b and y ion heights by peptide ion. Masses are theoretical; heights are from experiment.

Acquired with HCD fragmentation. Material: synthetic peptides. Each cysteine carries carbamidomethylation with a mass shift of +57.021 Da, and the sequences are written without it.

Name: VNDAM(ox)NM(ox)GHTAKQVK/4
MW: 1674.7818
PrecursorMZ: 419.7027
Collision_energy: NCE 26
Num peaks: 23
147.113 12 y1
214.119 28 b2
246.181 2 y2
329.146 12 b3
337.713 7 y6(2+)
339.183 2 y9(3+)
374.240 1 y3
377.198 6 y10(3+)
400.183 24 b4
406.243 2 y7(2+)
426.209 14 y11(3+)
434.754 58 y8(2+)
449.888 29 y12(3+)
488.231 68 y13(3+)
508.271 26 y9(2+)
526.245 86 y14(3+)
547.218 2 b5
565.293 100 y10(2+)
573.372 5 y5
638.810 59 y11(2+)
661.261 7 b6
674.329 60 y12(2+)
731.842 20 y13(2+)

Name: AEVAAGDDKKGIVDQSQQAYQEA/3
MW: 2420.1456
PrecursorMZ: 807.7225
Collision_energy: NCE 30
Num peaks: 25
201.087 100 b2
219.098 9 y2
300.155 30 b3
347.156 11 y3
371.193 18 b4
442.230 9 b5
499.251 2 b6
510.219 3 y4
685.352 2 b14(2+)
729.305 1 b8
749.381 1 b15(2+)
792.897 2 b16(2+)
856.926 8 b17(2+)
920.955 9 b18(2+)
956.474 15 b19(2+)
985.495 1 b10
990.469 1 y18(2+)
1025.987 2 y19(2+)
1038.006 5 b20(2+)
1061.506 2 y20(2+)
1102.035 5 b21(2+)
1111.040 2 y21(2+)
1155.600 1 b12
1254.669 2 b13
1369.696 1 b14

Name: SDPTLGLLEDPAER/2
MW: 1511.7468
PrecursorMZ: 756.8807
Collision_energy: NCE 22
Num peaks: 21
175.119 2 y1
300.119 1 b3
401.167 8 b4
472.251 19 y4
514.251 23 b5
556.801 1 y10(2+)
571.272 11 b6
587.278 16 y5
655.851 100 y12(2+)
684.356 30 b7
713.365 2 y13(2+)
716.321 31 y6
797.440 20 b8
829.405 40 y7
926.483 9 b9
942.489 12 y8
999.511 54 y9
1041.510 5 b10
1112.595 9 y10
1213.642 2 y11
1310.695 1 y12

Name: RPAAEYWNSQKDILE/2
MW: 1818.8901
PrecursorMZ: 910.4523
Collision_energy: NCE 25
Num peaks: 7
723.842 100 b12(2+)
780.384 100 b13(2+)
836.926 67 b14(2+)
874.421 17 b7
988.464 17 b8
1075.496 8 b9
1203.554 25 b10

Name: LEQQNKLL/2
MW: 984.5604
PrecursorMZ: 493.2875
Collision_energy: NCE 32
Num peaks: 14
132.102 63 y1
243.134 100 b2
245.186 30 y2
371.198 28 b6(2+)
372.224 9 y6(2+)
373.281 22 y3
487.324 24 y4
499.251 20 b4
613.294 12 b5
615.382 18 y5
741.389 46 b6
743.441 29 y6
854.473 43 b7
872.484 38 y7

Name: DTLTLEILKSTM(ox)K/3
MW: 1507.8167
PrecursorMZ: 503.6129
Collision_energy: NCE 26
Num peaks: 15
147.113 5 y1
217.082 26 b2
418.749 4 y7(2+)
431.214 1 b4
482.228 7 y4
483.270 9 y8(2+)
539.812 24 y9(2+)
590.336 100 y10(2+)
610.323 7 y5
646.878 99 y11(2+)
697.402 1 y12(2+)
723.407 9 y6
836.491 5 y7
965.534 7 y8
1078.618 1 y9

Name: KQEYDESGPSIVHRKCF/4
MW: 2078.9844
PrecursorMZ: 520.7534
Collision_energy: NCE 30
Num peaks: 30
166.086 20 y1
257.161 6 b2
326.117 7 y2
332.650 2 b5(2+)
374.190 3 y5(2+)
381.875 48 y9(3+)
386.203 18 b3
397.172 2 b6(2+)
400.882 11 y10(3+)
423.724 5 y6(2+)
429.892 4 y11(3+)
440.688 2 b7(2+)
454.212 3 y3
480.266 8 y7(2+)
523.782 32 y8(2+)
549.267 16 b4
572.308 92 y9(2+)
600.819 82 y10(2+)
610.313 8 y4
644.335 100 y11(2+)
664.294 55 b5
708.856 12 y12(2+)
747.372 16 y5
766.370 4 y13(2+)
793.336 22 b6
846.440 13 y6
880.368 3 b7
937.390 4 b8
959.524 4 y7
1046.556 4 y8

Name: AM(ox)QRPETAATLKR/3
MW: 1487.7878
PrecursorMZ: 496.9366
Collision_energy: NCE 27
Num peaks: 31
175.119 9 y1
219.080 11 b2
252.123 5 b4(2+)
259.176 10 y4(2+)
294.695 13 y5(2+)
300.650 1 b5(2+)
303.214 7 y2
330.214 9 y6(2+)
347.138 1 b3
365.171 9 b6(2+)
380.737 10 y7(2+)
415.695 21 b7(2+)
416.298 12 y3
451.213 22 b8(2+)
486.732 8 b9(2+)
493.785 7 y9(2+)
503.239 8 b4
517.346 37 y4
537.256 5 b10(2+)
571.836 11 y10(2+)
588.383 37 y5
635.865 100 y11(2+)
659.420 17 y6
709.383 13 y12(2+)
729.335 10 b6
760.468 9 y7
830.383 6 b7
889.510 2 y8
901.420 8 b8
972.457 5 b9
986.563 2 y9

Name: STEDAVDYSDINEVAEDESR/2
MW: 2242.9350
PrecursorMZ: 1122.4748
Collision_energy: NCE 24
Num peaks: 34
175.119 6 y1
189.087 6 b2
262.151 14 y2
318.130 5 b3
391.194 16 y3
433.157 23 b4
504.194 55 b5
506.221 34 y4
603.262 49 b6
635.263 36 y5
706.300 100 y6
718.289 33 b7
805.369 34 y7
870.882 4 y15(2+)
881.352 23 b8
934.411 17 y8
968.384 10 b9
1028.435 5 y18(2+)
1048.454 76 y9
1083.411 11 b10
1161.538 24 y10
1196.495 13 b11
1276.565 43 y11
1310.538 3 b12
1363.597 90 y12
1439.581 11 b13
1526.661 44 y13
1538.649 12 b14
1609.686 2 b15
1641.688 95 y14
1738.729 4 b16
1740.756 28 y15
1811.793 8 y16
1926.820 5 y17

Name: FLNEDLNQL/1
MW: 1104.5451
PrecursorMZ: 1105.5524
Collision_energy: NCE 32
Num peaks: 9
260.160 20 y2
261.160 69 b2
374.203 16 y3
375.203 50 b3
504.245 31 b4
619.272 100 b5
732.356 36 b6
846.399 24 b7
974.458 21 b8